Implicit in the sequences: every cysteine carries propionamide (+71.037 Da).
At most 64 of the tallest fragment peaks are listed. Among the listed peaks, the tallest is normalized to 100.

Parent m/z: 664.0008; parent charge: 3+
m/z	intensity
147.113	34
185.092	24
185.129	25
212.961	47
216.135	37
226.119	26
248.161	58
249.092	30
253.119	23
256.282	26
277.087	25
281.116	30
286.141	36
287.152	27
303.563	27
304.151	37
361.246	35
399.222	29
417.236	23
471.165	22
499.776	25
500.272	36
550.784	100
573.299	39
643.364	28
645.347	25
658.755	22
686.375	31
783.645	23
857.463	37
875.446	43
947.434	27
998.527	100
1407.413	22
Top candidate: M(+15.99)ETQLSASKPTGGLPETAR (0.60)
Measured neutral mass: 1988.981 Da
Interpreted peaks: 998.527 is y10, 573.299 is y5, 857.463 is y17²⁺, 686.375 is y6, 249.092 is a2, 287.152 is y5²⁺, 499.776 is y10²⁺, 277.087 is b2

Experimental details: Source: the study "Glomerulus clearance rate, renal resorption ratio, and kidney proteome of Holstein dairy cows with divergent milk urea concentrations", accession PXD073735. The specimen is from Bos taurus. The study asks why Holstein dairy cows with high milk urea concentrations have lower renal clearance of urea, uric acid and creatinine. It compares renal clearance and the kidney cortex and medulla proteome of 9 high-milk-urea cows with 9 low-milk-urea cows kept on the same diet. Sample details: strain: German Holstein; material: kidney cortex and medulla; medium: total mixed ration, 15% crude protein. The proteins had been digested by trypsin. The instrument was Q Exactive HF.